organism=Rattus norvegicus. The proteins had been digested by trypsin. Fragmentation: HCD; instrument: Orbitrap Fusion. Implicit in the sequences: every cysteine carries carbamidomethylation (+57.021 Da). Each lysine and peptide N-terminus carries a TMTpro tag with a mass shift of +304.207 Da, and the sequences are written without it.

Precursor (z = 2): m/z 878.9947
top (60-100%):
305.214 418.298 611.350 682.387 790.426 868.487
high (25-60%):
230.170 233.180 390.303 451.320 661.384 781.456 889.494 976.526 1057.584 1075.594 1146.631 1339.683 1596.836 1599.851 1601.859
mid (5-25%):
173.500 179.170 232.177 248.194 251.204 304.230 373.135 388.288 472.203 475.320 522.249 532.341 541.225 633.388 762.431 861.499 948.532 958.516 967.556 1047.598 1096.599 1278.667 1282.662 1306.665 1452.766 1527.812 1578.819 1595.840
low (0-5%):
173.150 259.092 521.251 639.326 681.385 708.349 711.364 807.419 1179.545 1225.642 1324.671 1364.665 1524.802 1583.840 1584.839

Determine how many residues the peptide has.
11 amino acid residues.

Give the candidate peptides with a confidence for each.
LGGEEVSVACK
Confidence: 99%

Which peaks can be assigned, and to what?
y1 = 451.320, y2 = 611.350, y3 = 682.387, y4 = 781.456, y5 = 868.487, y6 = 967.556, y7 = 1096.599, y8 = 1225.642, y9 = 1282.662, y10 = 1339.683, b1 = 418.298, b2 = 475.320, b3 = 532.341, b4 = 661.384, b5 = 790.426, b6 = 889.494, b7 = 976.526, b8 = 1075.594, b9 = 1146.631, b10 = 1306.665, b7-18 = 958.516, b8-18 = 1057.584, a1 = 390.303, a4 = 633.388, a5 = 762.431, a6 = 861.499, a7 = 948.532, a8 = 1047.598, a10 = 1278.667, internal EE = 259.092, internal GGEE = 373.135, whole tag = 305.214

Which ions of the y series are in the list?
y1, y2, y3, y4, y5, y6, y7, y8, y9 and y10.

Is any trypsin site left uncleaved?
None.

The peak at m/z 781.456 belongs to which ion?
The m/z 781.456 peak is y4, meaning the last 4 residues (VACK), charge 1+.